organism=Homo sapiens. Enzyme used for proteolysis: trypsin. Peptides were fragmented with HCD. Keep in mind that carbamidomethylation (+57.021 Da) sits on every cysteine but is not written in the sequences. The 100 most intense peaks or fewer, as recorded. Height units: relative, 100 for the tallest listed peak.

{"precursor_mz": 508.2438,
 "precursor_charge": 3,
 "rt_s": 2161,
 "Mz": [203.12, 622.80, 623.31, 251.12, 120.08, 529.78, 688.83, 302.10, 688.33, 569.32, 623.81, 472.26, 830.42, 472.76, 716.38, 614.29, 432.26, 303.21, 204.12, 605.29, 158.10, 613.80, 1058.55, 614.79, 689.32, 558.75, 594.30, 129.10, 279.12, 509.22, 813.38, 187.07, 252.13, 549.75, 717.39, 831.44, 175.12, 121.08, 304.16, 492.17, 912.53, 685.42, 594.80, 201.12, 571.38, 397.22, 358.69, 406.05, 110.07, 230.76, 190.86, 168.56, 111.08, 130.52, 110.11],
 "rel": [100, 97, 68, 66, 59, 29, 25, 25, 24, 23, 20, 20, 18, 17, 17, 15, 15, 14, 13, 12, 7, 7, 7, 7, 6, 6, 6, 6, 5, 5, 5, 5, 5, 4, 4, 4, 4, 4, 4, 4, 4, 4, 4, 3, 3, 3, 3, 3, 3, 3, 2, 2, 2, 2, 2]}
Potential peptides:
#1 FMGEDLNFHERK (confidence 99%)
Mods: none; Molecular formula: C67H99N19O20S; Precursor mass error: +4.0 ppm; Intensity explained: 75%; Bond coverage: 10 of 11; Protein match: RIB43A-like with coiled-coils protein 2 (RIBC2, Q9H4K1); Species: Homo sapiens; Stretches of unproven order: R11-K12
Assignments: 303.21 y2 | 432.26 y3 | 569.32 y4 | 716.38 y5 | 358.69 y5 2+ | 830.42 y6 | 472.26 y7 2+ | 1058.55 y8 | 529.78 y8 2+ | 594.30 y9 2+ | 622.80 y10 2+ | 688.33 y11 2+ | 279.12 b2 | 129.10 y1-H2O | 613.80 y10-H2O 2+ | 614.29 y10-NH3 2+ | 251.12 a2 | 187.07 int(GE) | 302.10 int(GED) | 110.07 Imm-H | 120.08 Imm-F | 121.08 Imm-F iso1 | 252.13 a2 iso1 | 472.76 y7 2+ iso1 | 594.80 y9 2+ iso1 | 614.79 y10-NH3 2+ iso1 | 623.31 y10 2+ iso1 | 623.81 y10 2+ iso2 | 688.83 y11 2+ iso1 | 717.39 y5 iso1